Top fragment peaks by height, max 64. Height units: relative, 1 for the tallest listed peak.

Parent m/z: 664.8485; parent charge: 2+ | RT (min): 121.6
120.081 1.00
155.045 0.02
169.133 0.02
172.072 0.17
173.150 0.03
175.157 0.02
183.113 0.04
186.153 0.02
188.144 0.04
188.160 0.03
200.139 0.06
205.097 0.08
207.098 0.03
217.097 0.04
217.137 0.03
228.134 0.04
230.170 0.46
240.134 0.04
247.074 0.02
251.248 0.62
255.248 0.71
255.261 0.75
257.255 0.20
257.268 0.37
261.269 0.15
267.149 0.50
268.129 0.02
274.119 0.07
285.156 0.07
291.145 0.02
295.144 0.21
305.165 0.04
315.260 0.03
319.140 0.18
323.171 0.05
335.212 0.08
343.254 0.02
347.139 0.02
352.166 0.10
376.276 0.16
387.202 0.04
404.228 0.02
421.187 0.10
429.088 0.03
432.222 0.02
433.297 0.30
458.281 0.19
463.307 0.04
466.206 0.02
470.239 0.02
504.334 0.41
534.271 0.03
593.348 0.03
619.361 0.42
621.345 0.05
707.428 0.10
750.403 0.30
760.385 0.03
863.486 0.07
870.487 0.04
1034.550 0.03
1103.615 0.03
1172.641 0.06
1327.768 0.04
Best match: FFGNLMDAGK(+229.16) (confident, 99%)
Modifications: a TMT 6/10/11-plex tag on K10
Elemental formula: C58[13C]4H94N13[15N]O16S
Calculated mass: 1327.6797 Da
Mass error: +2.0 ppm
Share of listed intensity explained: 47%
Taxon: Cyprinodon variegatus
Peak labels: 120.081 = imm. F | 267.149 = a2 | 230.170 = intact tag | 619.361 = y4 | 504.334 = y3 | 433.297 = y2 | 750.403 = y5 | 295.144 = b2 | 319.140 = int(FGN) | 376.276 = y1 | 352.166 = b3 | 285.156 = int(GNL) | 863.486 = y6 | 1034.550 = y8 | 466.206 = b4 | 432.222 = int(FGNL)

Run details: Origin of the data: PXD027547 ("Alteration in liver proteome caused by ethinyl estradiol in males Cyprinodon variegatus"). Sample origin: Cyprinodon variegatus. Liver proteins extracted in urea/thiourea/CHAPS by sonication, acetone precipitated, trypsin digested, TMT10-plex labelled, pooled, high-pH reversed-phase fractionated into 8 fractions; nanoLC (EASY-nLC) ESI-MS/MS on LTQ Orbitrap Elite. Sample conditions: run type: fraction series; material: liver; sex: male; TMT mix: 5 ethinyl estradiol 100 ng/L pools and 5 solvent control (DMSO) pools; time: 7 days exposure. Cleavage enzyme: trypsin. Data were collected on LTQ Orbitrap Elite.